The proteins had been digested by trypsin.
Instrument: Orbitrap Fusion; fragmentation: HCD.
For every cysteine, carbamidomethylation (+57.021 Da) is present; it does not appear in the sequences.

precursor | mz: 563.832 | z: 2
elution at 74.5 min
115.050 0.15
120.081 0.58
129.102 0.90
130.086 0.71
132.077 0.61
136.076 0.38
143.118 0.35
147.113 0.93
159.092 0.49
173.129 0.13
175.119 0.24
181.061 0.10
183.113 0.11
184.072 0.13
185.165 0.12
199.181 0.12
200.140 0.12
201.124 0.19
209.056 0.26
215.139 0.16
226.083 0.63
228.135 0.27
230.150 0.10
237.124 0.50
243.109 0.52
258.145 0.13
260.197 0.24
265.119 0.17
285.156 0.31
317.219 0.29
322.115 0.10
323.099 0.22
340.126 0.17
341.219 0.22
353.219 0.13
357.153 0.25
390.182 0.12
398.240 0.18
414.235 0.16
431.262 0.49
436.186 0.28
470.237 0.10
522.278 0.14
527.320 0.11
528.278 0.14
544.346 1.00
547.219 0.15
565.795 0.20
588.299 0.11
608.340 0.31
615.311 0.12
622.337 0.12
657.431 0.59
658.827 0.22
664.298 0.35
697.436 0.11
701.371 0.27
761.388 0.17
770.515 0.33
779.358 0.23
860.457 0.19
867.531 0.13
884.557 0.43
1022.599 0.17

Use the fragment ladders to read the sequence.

The precursor at m/z 563.832 with charge 2+ has a neutral mass of 1125.649 Da.

In the y series, reading runs from the C-terminus and begins at water plus a proton (19.018):
y1 147.113: +128.095 = K
y2 260.197: +113.084 = L/I
y3 317.219: +57.022 = G
y4 431.262: +114.043 = N
y5 544.346: +113.084 = L/I
y6 657.431: +113.085 = L/I
y7 770.515: +113.084 = L/I
y8 884.557: +114.042 = N
What is left from the last y ion to MH+: 242.10 = a gap, perhaps N + Q

b series, read from the N-terminus, beginning at a proton (1.007):
b2 243.109: +242.102 = a gap, perhaps N + Q
b3 357.153: +114.044 = N
b4 470.237: +113.084 = L/I

From these steps alone: (242.102 Da)NLLLNGLK. I and L are not distinguished.

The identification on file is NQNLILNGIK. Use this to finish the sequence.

242.102: NQ, 242.102 by calculation
The peptide's calculated mass is 1125.651 Da.

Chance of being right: 99%
Annotation:
- 129.102: y1-H2O
- 130.086: y1-NH3
- 147.113: y1
- 226.083: b2-NH3
- 243.109: b2
- 260.197: y2
- 285.156: int LNG
- 317.219: y3
- 340.126: b3-NH3
- 341.219: int NLI
- 357.153: b3
- 398.240: int ILNG
- 414.235: y4-NH3
- 431.262: y4
- 470.237: b4
- 527.320: y5-NH3
- 544.346: y5
- 657.431: y6
- 770.515: y7
- 867.531: y8-NH3
- 884.557: y8